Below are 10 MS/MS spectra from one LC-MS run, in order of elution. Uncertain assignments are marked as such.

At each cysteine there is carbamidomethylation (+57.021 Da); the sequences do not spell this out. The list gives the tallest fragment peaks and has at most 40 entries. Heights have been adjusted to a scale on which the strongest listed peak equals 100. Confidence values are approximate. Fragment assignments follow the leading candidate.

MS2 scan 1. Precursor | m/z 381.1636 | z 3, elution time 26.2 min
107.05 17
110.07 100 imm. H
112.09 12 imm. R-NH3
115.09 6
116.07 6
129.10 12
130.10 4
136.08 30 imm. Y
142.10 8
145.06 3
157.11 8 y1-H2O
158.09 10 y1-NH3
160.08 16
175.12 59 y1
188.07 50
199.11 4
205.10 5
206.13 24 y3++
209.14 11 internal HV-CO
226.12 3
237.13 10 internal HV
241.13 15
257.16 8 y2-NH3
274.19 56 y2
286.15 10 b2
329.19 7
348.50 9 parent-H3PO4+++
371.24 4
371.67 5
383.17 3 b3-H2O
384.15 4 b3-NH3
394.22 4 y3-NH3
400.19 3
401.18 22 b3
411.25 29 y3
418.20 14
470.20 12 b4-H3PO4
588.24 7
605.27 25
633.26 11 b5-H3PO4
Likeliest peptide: REDS(ph)YHVR 99%
Calculated mass: 1140.4713 Da; Explained intensity: 67%; Organism: Homo sapiens

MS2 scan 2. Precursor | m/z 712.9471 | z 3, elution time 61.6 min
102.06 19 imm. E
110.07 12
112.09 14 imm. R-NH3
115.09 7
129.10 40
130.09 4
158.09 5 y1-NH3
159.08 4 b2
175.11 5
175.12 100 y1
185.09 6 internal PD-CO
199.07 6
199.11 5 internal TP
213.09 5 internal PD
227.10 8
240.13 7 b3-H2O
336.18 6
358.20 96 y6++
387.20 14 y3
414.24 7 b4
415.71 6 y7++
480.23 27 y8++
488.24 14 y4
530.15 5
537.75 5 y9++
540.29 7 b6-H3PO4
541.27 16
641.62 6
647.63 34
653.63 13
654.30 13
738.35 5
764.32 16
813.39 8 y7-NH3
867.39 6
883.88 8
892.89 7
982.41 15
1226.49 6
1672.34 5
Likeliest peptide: ASVRGS(ph)S(ph)EEDEDARTPDR 98%
Calculated mass: 2135.8158 Da; Explained intensity: 59%; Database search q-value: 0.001; Organism: Homo sapiens

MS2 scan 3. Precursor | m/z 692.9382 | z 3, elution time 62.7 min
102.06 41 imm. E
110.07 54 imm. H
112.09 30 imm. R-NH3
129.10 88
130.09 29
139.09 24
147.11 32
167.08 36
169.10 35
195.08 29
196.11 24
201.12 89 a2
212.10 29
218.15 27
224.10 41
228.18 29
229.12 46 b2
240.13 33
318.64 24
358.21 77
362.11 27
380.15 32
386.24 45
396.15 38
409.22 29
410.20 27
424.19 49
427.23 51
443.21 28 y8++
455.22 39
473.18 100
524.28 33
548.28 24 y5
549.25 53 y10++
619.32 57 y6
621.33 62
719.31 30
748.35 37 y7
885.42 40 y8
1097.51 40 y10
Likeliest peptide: VEEEGS(ph)PGDPDHEASTQGR 90%
Calculated mass: 2075.8069 Da; Explained intensity: 33%; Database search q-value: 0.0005; Organism: Homo sapiens

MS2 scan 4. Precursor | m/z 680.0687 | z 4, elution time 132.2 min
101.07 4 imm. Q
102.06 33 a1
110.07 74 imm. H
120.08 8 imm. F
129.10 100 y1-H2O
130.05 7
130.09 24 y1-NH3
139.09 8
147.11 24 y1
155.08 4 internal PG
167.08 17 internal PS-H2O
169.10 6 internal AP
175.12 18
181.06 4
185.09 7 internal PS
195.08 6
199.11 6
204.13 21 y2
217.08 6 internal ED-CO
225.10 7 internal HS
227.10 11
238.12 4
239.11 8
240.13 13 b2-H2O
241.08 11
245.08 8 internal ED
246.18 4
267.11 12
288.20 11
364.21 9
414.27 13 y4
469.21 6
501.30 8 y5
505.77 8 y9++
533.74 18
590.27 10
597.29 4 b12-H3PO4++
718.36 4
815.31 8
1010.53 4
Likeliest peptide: EKKPGDGEVS(ph)PSTEDAPFQHSPLGK 75% or EKKPGDGEVSPS(ph)TEDAPFQHSPLGK 10% or other 15%
Same sequence; the site is what is uncertain.
Organism: Homo sapiens

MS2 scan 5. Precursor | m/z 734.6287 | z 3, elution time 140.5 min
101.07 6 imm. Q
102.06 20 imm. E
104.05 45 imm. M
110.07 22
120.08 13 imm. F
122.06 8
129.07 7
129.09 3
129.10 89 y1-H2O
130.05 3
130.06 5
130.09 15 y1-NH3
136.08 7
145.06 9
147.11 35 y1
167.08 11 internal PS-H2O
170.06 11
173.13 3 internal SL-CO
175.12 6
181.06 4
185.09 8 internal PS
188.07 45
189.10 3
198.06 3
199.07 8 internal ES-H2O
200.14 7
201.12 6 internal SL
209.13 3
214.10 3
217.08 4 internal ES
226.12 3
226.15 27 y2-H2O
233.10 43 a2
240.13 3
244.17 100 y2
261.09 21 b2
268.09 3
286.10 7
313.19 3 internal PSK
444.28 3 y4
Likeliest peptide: MESSFGS(ph)PSKQES(ph)SESLPK 10% or MESS(ph)FGSPSKQES(ph)SESLPK 5% or MESSFGS(ph)PSKQESS(ph)ESLPK 5% or MES(ph)SFGSPSKQES(ph)SESLPK 5% or other 75%
Same sequence; the site is what is uncertain.

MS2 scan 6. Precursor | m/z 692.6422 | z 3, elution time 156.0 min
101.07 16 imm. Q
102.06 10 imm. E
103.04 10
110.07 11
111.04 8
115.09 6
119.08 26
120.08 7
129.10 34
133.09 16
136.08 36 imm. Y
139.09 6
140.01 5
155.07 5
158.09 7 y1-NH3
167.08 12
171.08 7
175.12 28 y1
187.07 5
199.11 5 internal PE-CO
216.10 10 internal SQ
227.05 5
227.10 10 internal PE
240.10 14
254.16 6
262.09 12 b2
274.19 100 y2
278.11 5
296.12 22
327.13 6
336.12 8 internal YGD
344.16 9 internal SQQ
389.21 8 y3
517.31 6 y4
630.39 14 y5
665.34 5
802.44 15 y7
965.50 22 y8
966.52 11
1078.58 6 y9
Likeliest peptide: TCS(ph)PESQQIYGDIKDVR 85% or TCSPES(ph)QQIYGDIKDVR 10%
Same sequence; the site is what is uncertain.
Calculated mass: 2074.9031 Da; Explained intensity: 58%; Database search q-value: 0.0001; Organism: Homo sapiens

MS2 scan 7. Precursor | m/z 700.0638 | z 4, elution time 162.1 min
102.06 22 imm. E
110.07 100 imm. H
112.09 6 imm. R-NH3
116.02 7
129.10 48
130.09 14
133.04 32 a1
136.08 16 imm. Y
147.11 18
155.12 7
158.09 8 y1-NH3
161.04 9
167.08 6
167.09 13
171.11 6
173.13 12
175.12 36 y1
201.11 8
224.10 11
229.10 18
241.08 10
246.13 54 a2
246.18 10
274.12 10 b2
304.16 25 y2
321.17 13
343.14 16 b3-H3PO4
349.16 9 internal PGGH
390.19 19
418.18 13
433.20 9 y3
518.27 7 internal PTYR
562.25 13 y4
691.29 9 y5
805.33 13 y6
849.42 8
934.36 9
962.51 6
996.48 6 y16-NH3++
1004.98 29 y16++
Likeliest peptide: CLS(ph)PGGHPTYRPAYLLENEEEER 90%
Calculated mass: 2796.2215 Da; Explained intensity: 61%; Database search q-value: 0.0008; Organism: Homo sapiens

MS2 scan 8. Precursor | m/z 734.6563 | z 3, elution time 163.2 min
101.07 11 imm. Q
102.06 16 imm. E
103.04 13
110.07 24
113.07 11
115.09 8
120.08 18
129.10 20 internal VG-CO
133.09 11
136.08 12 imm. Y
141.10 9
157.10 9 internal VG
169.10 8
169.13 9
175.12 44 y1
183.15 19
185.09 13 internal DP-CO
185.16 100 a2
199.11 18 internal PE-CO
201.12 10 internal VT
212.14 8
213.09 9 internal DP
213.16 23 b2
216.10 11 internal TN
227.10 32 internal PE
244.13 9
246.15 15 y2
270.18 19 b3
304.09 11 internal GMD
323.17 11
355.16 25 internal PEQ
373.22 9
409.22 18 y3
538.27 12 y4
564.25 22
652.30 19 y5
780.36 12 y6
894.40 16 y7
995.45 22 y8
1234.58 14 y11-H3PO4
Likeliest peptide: LVGMDPEQAS(ph)VTNQNEYAR 98%
Calculated mass: 2200.9460 Da; Explained intensity: 73%; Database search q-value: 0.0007; Organism: Homo sapiens

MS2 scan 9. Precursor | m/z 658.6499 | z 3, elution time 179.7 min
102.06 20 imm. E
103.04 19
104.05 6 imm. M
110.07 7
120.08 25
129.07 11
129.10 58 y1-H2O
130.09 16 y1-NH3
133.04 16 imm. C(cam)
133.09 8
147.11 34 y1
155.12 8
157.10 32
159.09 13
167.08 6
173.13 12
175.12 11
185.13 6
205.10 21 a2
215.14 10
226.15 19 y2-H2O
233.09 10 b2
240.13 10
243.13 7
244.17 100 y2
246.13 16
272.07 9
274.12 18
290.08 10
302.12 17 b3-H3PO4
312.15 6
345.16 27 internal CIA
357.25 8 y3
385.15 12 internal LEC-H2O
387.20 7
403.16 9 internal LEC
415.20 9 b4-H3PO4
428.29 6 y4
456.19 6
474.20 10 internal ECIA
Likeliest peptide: TMS(ph)IKESSSLECIAIPK 45% or TMSIKESSS(ph)LECIAIPK 15% or TMSIKESS(ph)SLECIAIPK 15% or TMSIKES(ph)SSLECIAIPK 10% or other 15%
Same sequence; the site is what is uncertain.
Organism: Homo sapiens

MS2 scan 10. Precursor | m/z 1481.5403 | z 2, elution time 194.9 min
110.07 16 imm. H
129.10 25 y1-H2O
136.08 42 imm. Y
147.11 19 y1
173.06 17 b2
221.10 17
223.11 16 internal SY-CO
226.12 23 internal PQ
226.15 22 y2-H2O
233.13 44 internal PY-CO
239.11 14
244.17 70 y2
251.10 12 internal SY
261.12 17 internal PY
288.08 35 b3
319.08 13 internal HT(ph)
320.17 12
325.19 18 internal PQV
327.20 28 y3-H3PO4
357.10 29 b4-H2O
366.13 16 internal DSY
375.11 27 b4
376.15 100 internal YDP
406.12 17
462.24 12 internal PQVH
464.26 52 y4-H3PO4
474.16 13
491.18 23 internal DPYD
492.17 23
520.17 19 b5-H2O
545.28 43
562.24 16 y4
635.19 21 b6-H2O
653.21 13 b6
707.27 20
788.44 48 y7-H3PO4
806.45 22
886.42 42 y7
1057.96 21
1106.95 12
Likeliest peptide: DGDSYDPYDFS(ph)DTEEEMPQVHT(ph)PK 45% or DGDSYDPYDFSDT(ph)EEEMPQVHT(ph)PK 35% or DGDSYDPY(ph)DFSDTEEEMPQVHT(ph)PK 10%
Same sequence; the site is what is uncertain.
Organism: Homo sapiens

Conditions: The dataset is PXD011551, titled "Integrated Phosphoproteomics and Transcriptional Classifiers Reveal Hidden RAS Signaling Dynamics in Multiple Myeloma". Species of origin: Homo sapiens. Sample conditions: health: multiple myeloma; strain: MM.1S; extract: phosphopeptide enrichment (Fe3+-IMAC). Proteolysis: trypsin. Acquisition details: instrument Q Exactive Plus, fragmentation HCD.